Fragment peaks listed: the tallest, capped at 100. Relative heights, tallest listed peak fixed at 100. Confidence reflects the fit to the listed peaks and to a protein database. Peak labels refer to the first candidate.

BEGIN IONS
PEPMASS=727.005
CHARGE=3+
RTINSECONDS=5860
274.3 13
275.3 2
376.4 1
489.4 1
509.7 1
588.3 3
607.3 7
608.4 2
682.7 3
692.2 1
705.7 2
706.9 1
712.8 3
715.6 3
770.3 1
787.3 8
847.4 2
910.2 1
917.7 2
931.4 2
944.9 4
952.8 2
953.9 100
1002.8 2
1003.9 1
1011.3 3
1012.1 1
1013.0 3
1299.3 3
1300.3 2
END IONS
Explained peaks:
- 274.3: y2
- 715.6: y6
- 787.3: y14++
- 607.3: b3
- 1011.3: b6
- 682.7: b10++
- 953.9: b15++
- 608.4: b3 13C
- 1012.1: b6 13C
Assignment: [TMT6plex]-MMDYLQGSGETPQTDVR, carrying a sodium ion in place of a proton (+21.982 Da) at an undetermined site
Match probability: 40%
Alternative assignments: anything else (60%)
Precursor neutral mass: 2177.993 Da

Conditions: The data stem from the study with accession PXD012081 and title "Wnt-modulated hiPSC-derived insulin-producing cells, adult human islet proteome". Species: Homo sapiens. Conditions of this sample: run type: fraction series; material: hiPSC-derived pancreatic endocrine cells and adult pancreatic islets (mixed in TMT pool); extract: basic pH reversed-phase peptide fraction. Enzymatic digestion was performed using trypsin. Precursors were fragmented using CID; instrument: Orbitrap Fusion. Fragment m/z values are accurate only to about 0.5.